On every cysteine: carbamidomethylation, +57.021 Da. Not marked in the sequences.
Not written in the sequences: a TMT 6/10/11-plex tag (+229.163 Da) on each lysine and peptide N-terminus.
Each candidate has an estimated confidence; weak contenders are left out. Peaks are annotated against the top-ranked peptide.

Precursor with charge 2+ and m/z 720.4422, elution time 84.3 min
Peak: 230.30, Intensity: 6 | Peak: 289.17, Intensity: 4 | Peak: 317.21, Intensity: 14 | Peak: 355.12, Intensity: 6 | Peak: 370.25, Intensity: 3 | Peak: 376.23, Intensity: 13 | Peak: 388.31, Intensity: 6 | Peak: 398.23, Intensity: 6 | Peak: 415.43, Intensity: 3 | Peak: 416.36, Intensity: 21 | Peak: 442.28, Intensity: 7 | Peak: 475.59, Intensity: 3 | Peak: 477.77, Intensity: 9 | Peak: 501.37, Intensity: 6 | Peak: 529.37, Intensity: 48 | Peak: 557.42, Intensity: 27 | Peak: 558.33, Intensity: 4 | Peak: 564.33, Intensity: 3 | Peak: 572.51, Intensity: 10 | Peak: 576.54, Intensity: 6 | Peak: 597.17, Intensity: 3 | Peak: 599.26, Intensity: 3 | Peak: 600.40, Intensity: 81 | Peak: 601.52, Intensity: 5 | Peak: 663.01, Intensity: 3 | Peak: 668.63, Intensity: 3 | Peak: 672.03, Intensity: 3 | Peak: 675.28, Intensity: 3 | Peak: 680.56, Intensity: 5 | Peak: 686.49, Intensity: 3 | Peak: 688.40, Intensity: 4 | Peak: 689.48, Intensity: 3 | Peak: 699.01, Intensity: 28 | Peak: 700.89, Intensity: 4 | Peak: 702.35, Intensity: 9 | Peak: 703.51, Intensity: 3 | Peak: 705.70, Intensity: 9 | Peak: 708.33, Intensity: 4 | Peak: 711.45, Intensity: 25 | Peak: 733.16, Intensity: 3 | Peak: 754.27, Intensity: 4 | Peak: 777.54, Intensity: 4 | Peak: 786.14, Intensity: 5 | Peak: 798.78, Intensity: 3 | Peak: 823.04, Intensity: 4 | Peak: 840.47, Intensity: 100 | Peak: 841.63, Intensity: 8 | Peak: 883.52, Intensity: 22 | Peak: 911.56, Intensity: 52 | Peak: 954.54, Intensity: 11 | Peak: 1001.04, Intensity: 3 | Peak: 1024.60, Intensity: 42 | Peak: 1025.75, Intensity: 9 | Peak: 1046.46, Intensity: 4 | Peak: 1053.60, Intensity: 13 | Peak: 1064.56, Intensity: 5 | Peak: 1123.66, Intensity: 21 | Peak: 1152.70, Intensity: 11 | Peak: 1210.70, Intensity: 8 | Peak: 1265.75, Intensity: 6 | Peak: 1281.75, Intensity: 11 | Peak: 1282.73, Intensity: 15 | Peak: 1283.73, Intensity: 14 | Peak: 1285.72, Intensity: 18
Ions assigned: y5+ 557.42 | y6+ 686.49 | y8+ 840.47 | y9+ 911.56 | y10+ 1024.60 | y11+ 1123.66 | b1+ 317.21 | b2+ 416.36 | b3+ 529.37 | b4+ 600.40 | b7+ 883.52 | b8+ 954.54 | b9+ 1053.60 | b10+ 1152.70 | b11+ 1265.75 | y3-NH3+ 370.25 | b2-H2O+ 398.23 | a1+ 289.17 | a2+ 388.31 | a3+ 501.37 | a4+ 572.51 | precursor-H2O++ 711.45 | y5+ isotope 558.33 | b4+ isotope 601.52 | y8+ isotope 841.63 | y10+ isotope 1025.75
Candidate: SVLAPGEAVVLR
ID confidence: 99%
PTMs: only the fixed ones | Calculated mass: 1438.8711 Da | Error: -0.8 ppm | Backbone bonds with an ion: 10 of 11 | Source protein: RanBP-type and C3HC4-type zinc finger-containing protein 1 (RBCK1, Q9BYM8) | Organism: Homo sapiens | Observed mass: 1438.870 Da | Cleavage: one end was not made by the enzyme

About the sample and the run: The sample was taken from Homo sapiens. Conditions of this sample: fraction: 5. The proteins had been digested by trypsin. Fragmentation: CID; instrument: Orbitrap Fusion Lumos. Fragment tolerance: 0.5 m/z.